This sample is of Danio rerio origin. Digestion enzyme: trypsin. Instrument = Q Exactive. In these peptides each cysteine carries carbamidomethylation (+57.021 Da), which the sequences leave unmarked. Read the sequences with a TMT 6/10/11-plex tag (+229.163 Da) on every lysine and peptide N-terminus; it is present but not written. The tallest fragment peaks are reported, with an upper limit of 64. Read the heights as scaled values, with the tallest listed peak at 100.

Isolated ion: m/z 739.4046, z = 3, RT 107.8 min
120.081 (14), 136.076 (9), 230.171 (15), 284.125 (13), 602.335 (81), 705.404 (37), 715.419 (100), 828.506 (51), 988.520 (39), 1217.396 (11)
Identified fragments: F immonium = 120.081, cleaved tag = 230.171, internal PAD = 284.125, b(4) = 602.335, y(6) = 705.404, b(5) = 715.419, b(6) = 828.506, y(9) = 988.520
Ranking: {"ATAELIISEAPADFAAQLR": "90%"}
Elemental formula: C96[13C]4H163N24[15N]O31 | Theoretical neutral mass: 2215.2051 Da | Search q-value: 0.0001 | From protein: Titin isoform X1 (ttn.1, A0AC58GHJ4) | Organism: Danio rerio | Measured neutral mass: 2215.192 Da | Order not shown by the fragments: A1-E4, I7-A10, P11-D13, F14-R19